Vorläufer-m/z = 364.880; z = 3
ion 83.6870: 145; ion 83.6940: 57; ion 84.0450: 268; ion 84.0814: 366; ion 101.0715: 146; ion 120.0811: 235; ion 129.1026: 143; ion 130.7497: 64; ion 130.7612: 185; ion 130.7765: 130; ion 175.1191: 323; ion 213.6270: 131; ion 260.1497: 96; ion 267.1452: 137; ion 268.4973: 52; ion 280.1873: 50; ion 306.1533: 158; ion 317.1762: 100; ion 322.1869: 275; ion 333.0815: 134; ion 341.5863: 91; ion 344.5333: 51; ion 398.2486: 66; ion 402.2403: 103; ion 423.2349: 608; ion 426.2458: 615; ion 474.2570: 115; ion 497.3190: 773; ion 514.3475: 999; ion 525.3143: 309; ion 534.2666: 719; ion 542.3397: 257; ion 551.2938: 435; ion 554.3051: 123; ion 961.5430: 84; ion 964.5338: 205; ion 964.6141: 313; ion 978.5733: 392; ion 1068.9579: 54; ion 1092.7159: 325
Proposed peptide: KRTGVQTFR
Confidence: secure, 99%
Could also be: none
Modified residues: none; Formula: C47H81N17O13; Bonds covered: 5 of 8; Species: Homo sapiens; Observed mass: 1091.618 Da
Fragment ions:
84.0450: Imm-Q-NH3
84.0814: Imm-K-NH3
101.0715: Imm-Q
120.0811: Imm-F
175.1191: y1
213.6270: b4-NH3++
267.1452: y4-H2O++
322.1869: y2
423.2349: y3
426.2458: b4-NH3
474.2570: y8-NH3++
514.3475: a5
525.3143: b5-NH3
534.2666: y4-NH3
542.3397: b5
551.2938: y4
964.5338: y8

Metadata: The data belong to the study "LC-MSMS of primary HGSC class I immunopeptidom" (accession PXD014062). The sample was taken from Homo sapiens. Sample details: material: ovarian tumor tissue; clinical group: high-grade serous ovarian carcinoma; extract: MHC class I immunoprecipitated peptides (W6/32). The samples were not digested with a protease. MS used: Q Exactive HF.